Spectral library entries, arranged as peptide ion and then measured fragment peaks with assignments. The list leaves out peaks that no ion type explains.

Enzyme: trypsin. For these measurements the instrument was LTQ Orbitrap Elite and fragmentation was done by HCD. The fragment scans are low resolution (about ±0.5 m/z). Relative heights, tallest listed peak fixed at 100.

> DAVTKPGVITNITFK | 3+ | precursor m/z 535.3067
(159.1 97) <a2>; (187.1 64) <b2>; (286.2 10) <b3>; (294.2 13) <y2>; (395.3 15) <y3>; (508.4 9) <y4>; (545.5 64) <y10^2>; (609.6 47) <y11^2>;
(622.4 20) <y5>; (623.4 6) <y5 iso1>; (659.9 30) <y12^2>; (709.5 38) <y13^2>; (723.4 54) <y6>; (724.5 20) <y6 iso1>; (750.4 9) <b8-H2O>; (768.4 16) <b8>;
(769.5 8) <b8 iso1>; (836.5 23) <y7>; (837.5 7) <y7 iso1>; (992.6 10) <y9>; (1089.7 100) <y10>; (1090.7 55) <y10 iso1>
Confidence: very high, 99%

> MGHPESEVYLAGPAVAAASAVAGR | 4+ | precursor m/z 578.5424
(303.2 42) <y3>; (402.3 68) <y4>; (403.3 20) <y4 iso1>; (434.3 27) <b8^2>; (473.3 45) <y5>; (560.4 91) <y6>; (561.3 34) <y6 iso1>; (572.5 43) <b10^2>;
(631.4 53) <y7>; (636.2 21) <b12^2>; (702.4 60) <y8>; (703.4 25) <y8 iso1>; (720.6 37) <b14^2>; (768.4 30) <b7>; (773.5 81) <y9>; (774.5 27) <y9 iso1>;
(867.5 100) <b8>; (868.4 51) <b8 iso1>; (1030.5 79) <b9>; (1031.6 45) <b9 iso1>
Confidence: very high, 99%

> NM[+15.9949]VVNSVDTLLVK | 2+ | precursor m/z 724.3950
(129.0 81) <y1-H2O>; (245.1 10) <b2-NH3>; (246.2 12) <y2>; (262.1 100) <b2>; (343.1 10) <b3-H2O>; (361.1 29) <b3>; (573.3 12) <y5>; (574.2 14) <b5>;
(688.4 19) <y6>; (689.5 10) <y6 iso1>; (787.5 13) <y7>; (874.5 14) <y8>; (988.5 27) <y9>; (989.7 17) <y9 iso1>; (1087.6 30) <y10>; (1088.6 25) <y10 iso1>;
(1186.8 25) <y11>; (1187.8 20) <y11 iso1>
Confidence: very high, 99%

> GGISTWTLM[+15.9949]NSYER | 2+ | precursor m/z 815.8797
(159.1 28) <immonium W>; (175.1 35) <y1>; (200.1 20) <a3>; (228.1 31) <b3>; (315.2 21) <b4>; (554.2 28) <y4>; (584.3 24) <b6-H2O>; (599.3 20) <y9-H2O^2>;
(668.3 43) <y5>; (928.5 44) <y7>; (1029.6 100) <y8>; (1030.5 34) <y8 iso1>; (1215.6 70) <y9>; (1216.6 24) <y9 iso1>; (1316.7 27) <y10>; (1403.7 29) <y11>
Confidence: very high, 99%

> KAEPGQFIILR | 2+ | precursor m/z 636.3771
(175.1 15) <y1>; (200.2 10) <b2>; (288.2 7) <y2>; (311.2 21) <b3-H2O>; (329.2 38) <b3>; (401.3 8) <y3>; (472.6 22) <y8^2>; (514.3 7) <y4>;
(536.8 10) <y9^2>; (627.2 13) <parent-H2O^2>; (661.5 16) <y5>; (789.7 7) <y6>; (846.6 9) <y7>; (943.7 100) <y8>; (944.7 45) <y8 iso1>; (1072.6 22) <y9>;
(1073.7 12) <y9 iso1>; (1143.8 30) <y10>; (1144.8 16) <y10 iso1>
Confidence: very high, 99%

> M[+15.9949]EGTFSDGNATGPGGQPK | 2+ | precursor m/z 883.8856
(226.2 13) <y2-H2O>; (244.2 66) <y2>; (249.2 29) <a2>; (259.0 23) <b2-H2O>; (277.1 57) <b2>; (334.1 24) <b3>; (417.2 50) <b4-H2O>; (429.3 17) <y4>;
(435.2 32) <b4>; (486.3 18) <y5>; (554.3 16) <a5>; (564.3 20) <b5-H2O>; (583.3 47) <y6>; (640.4 86) <y7>; (641.4 24) <y7 iso1>; (741.4 60) <y8>;
(742.3 23) <y8 iso1>; (812.5 40) <y9>; (813.4 17) <y9 iso1>; (874.8 21) <parent-H2O^2>; (926.5 15) <y10>; (983.5 68) <y11>; (1098.6 56) <y12>; (1099.5 15) <y12 iso1>;
(1167.6 20) <y13-H2O>; (1185.6 100) <y13>; (1186.7 42) <y13 iso1>; (1332.7 42) <y14>; (1333.7 30) <y14 iso1>; (1433.8 16) <y15>; (1490.7 27) <y16>
Confidence: very high, 99%